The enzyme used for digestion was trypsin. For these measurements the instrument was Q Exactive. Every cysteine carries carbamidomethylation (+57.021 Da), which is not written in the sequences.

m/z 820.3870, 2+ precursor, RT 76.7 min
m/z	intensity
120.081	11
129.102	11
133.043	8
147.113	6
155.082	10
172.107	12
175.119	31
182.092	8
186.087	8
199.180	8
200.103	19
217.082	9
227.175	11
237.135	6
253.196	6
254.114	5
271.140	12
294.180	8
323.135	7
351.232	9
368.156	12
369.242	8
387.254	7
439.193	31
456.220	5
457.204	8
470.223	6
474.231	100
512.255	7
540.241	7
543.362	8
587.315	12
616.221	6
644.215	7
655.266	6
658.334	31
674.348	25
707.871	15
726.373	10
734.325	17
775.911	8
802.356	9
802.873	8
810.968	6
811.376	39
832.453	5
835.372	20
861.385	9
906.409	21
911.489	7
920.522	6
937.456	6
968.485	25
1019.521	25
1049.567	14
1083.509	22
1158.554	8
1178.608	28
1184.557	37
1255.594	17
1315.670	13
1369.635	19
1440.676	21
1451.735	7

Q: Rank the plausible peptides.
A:
  QAANATDFFSIPSDR	0.99

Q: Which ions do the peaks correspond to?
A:
474.231,y4
811.376,precursor-18(2+)
1184.557,y10
175.119,y1
439.193,b5-17
968.485,y8
674.348,y6
1083.509,y9
1440.676,y13
1369.635,y12
200.103,b2
1255.594,y11
271.140,b3
172.107,a2
587.315,y5
368.156,b4-17
120.081,imm F
217.082,internal-TD
182.092,b2-18
186.087,internal-AN
457.204,y4-17
540.241,b6-17
655.266,b7-17
254.114,b3-17
456.220,b5

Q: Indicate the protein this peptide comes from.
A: Probable potassium transport system protein Kup (kup, A0ABX6EJC7, Methylocystis rosea), residues 620 to 634.

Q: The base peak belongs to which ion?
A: Identity of m/z 474.231: y4 - the last 4 residues (PSDR), charge 1+.

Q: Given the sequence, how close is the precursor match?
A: The theoretical m/z is 820.3892, which gives an error of -2.7 ppm.

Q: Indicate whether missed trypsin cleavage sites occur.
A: Count: 0.